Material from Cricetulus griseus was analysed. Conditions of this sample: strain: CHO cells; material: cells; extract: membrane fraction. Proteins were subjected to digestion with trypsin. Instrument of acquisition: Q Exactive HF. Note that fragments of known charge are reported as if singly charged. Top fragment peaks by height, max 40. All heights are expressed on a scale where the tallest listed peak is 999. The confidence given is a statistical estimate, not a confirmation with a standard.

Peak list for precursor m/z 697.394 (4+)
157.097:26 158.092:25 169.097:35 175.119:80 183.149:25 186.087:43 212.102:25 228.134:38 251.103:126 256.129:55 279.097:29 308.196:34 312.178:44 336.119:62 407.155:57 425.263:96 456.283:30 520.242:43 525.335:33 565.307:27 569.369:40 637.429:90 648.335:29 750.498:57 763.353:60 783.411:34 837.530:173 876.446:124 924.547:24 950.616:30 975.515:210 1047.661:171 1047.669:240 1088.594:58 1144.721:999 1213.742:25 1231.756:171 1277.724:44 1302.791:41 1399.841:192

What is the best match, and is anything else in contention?
- DYGALKDIVINANPASPPISLLVLHR [0.99]

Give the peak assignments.
| m/z | ion |
|---|---|
| 1144.72 | y10 |
| 1047.67 | y9 |
| 975.52 | b9 |
| 1399.84 | y13 |
| 837.53 | y7 |
| 1231.76 | y11 |
| 251.10 | a2 |
| 876.45 | b8 |
| 425.26 | y3 |
| 175.12 | y1 |
| 336.12 | b3 |
| 1088.59 | b10 |
| 750.50 | y6 |
| 407.16 | b4 |
| 256.13 | internal PAS |
| 312.18 | y2 |
| 520.24 | b5 |
| 186.09 | internal NA |
| 1302.79 | y12 |
| 228.13 | internal IN |
| 169.10 | internal PA |
| 308.20 | internal PPI |
| 950.62 | y8 |
| 456.28 | internal KDIV |
| 279.10 | b2 |
| 648.34 | b6 |
| 212.10 | internal NP |
| 158.09 | y1-17 |
| 1213.74 | y11-18 |

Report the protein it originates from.
Aminoacyl tRNA synthase complex-interacting multifunctional protein 2 (AIMP2, Q9WVM7), residues 115 to 140.

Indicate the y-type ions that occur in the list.
y1, y2, y3, y6, y7, y8, y9, y10, y11, y12 and y13.